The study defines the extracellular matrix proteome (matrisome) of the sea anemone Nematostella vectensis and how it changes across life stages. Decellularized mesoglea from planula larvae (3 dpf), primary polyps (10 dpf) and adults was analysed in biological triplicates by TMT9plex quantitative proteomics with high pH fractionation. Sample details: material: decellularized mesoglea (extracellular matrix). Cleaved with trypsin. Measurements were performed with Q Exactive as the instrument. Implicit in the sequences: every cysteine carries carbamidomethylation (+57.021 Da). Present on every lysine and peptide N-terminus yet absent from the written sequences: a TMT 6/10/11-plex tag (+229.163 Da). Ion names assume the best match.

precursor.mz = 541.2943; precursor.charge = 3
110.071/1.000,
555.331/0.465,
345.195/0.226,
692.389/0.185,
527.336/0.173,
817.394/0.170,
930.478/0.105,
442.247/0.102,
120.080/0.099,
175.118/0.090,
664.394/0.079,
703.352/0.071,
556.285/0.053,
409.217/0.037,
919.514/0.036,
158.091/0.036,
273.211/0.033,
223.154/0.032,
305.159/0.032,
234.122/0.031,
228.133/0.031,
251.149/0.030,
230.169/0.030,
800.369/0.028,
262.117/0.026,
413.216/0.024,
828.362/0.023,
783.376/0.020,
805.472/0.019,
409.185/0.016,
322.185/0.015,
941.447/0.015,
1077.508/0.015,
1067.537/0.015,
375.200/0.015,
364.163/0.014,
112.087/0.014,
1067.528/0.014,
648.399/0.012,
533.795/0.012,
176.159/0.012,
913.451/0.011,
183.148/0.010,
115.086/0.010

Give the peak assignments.
110.071 [imm(H)], 112.087 [imm(R-17)], 120.080 [imm(F)], 158.091 [y1-17], 175.118 [y1], 223.154 [internal-LH-28], 228.133 [internal-LN], 230.169 [intact tag], 234.122 [internal-NF-28], 251.149 [internal-LH], 262.117 [internal-NF], 305.159 [y2-17], 322.185 [y2], 345.195 [b1], 375.200 [internal-LNF], 409.185 [internal-NFF], 409.217 [y3], 442.247 [b2], 527.336 [a3], 533.795 [b7(2+)], 555.331 [b3], 556.285 [y4], 664.394 [a4], 692.389 [b4], 703.352 [y5], 800.369 [y6-17], 805.472 [b5], 817.394 [y6], 913.451 [y7-17], 919.514 [b6], 930.478 [y7], 1067.537 [y8]

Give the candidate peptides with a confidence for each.
1. DPLHLNFFSFR [confident]

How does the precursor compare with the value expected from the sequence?
m/z calculated: 541.2945. Resulting error: -0.3 ppm.

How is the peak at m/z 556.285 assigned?
The signal at m/z 556.285 corresponds to y4, namely the last 4 residues (FSFR), charge 1+.

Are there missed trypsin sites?
No site was missed.